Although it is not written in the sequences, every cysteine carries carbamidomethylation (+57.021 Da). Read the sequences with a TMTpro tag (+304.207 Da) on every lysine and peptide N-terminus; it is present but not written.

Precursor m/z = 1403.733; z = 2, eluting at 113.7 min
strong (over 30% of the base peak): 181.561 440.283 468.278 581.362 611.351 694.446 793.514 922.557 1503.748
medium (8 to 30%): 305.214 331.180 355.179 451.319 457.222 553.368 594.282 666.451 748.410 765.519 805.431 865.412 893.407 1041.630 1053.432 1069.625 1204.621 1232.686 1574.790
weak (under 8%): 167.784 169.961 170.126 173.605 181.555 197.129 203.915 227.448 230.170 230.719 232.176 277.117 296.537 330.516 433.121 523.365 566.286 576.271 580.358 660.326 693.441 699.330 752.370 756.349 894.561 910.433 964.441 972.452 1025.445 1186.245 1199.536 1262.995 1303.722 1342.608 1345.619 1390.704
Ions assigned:
b2	581.36
b1	468.28
b3	694.45
b5	922.56
y10	1503.75
b4	793.51
a1	440.28
b6	1069.63
internal APW	355.18
cleaved tag	305.21
b7	1232.69
a3	666.45
a2	553.37
a4	765.52
a6	1041.63
y11	1574.79
b8	1303.72
a5	894.56
internal EF	277.12
Plausible peptides:
- YLLVEFYAPWCGHCKALA, probability 0.85
Mods: only the fixed ones
Bonds covered: 8 of 17
Source protein: Protein disulfide-isomerase (P4HB, P07237)
Protein positions: 43-60
Precursor neutral mass: 2805.451 Da
Peptide ends: one end was not made by the enzyme

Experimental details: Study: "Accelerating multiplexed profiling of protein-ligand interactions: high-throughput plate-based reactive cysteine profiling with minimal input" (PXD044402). The sample material stems from Homo sapiens. Conditions of this sample: strain: HEK293T; material: cell lysate; extract: DBIA-labelled cysteine peptides, streptavidin enrichment. Protein digestion was performed with trypsin. Fragment spectra were generated by HCD and measured on Orbitrap Eclipse.